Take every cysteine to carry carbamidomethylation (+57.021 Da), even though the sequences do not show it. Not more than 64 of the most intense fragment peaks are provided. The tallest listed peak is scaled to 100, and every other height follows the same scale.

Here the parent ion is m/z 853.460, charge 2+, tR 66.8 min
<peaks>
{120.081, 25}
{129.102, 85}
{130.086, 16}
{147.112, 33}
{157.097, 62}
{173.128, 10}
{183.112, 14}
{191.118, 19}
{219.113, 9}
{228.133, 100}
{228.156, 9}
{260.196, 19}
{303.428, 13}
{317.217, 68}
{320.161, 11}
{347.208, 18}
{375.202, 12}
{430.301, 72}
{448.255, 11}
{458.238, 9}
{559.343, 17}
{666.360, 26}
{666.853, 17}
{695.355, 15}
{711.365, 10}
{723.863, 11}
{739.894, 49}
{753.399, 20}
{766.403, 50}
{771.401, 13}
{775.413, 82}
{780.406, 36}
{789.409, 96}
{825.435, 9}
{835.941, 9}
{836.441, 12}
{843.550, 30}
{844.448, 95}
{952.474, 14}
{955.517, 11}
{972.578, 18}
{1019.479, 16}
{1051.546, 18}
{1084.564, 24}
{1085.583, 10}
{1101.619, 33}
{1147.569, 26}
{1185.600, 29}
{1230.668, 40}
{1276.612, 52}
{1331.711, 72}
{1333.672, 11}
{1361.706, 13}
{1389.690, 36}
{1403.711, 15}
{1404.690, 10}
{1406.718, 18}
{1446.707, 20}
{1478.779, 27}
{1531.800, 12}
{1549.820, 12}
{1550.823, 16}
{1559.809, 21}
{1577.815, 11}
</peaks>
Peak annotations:
| m/z | ion |
|---|---|
| 147.11 | y1 |
| 260.20 | y2 |
| 317.22 | y3 |
| 430.30 | y4 |
| 559.34 | y5 |
| 972.58 | y8 |
| 1101.62 | y9 |
| 1230.67 | y10 |
| 1331.71 | y11 |
| 666.36 | y11++ |
| 1478.78 | y12 |
| 739.89 | y12++ |
| 1549.82 | y13 |
| 775.41 | y13++ |
| 157.10 | b2 |
| 228.13 | b3 |
| 375.20 | b4 |
| 1019.48 | b9 |
| 1147.57 | b10 |
| 1276.61 | b11 |
| 1389.69 | b12 |
| 695.36 | b12++ |
| 1446.71 | b13 |
| 723.86 | b13++ |
| 1559.81 | b14 |
| 780.41 | b14++ |
| 130.09 | y1-NH3 |
| 1531.80 | y13-H2O |
| 766.40 | y13-H2O++ |
| 458.24 | b5-H2O |
| 771.40 | b14-H2O++ |
| 129.10 | a2 |
| 347.21 | a4 |
| 1361.71 | a12 |
| 844.45 | prec-H2O++ |
| 191.12 | internal-AF-CO |
| 219.11 | internal-AF |
| 320.16 | internal-AFT |
| 120.08 | imm. F |
| 1550.82 | y13 isotope |
Leading candidate: GVAFTEEERKELGLK
ID confidence: 99%
Formula: C75H124N20O25 | Share of listed intensity explained: 76% | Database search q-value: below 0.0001 | Protein: Malate dehydrogenase (BATR1942_12745, A0ABM5M063) | Order not fixed by the main ion series: G1-V2, E8-R9
Likely interfering peptide: TVVGGQIVYEKEDRL, charge 2, m/z 853.46; its peaks: y6 789.41, y7 952.47, y8 1051.55, y12 1406.72

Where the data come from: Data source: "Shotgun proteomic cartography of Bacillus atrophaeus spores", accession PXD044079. In terms of species, the sample is from Bacillus atrophaeus ATCC 9372. Sample details: strain: ATCC 9372; material: spores; extract: SDS-PAGE single band, trypsin digest. Protease: trypsin. Data acquired on Q Exactive HF.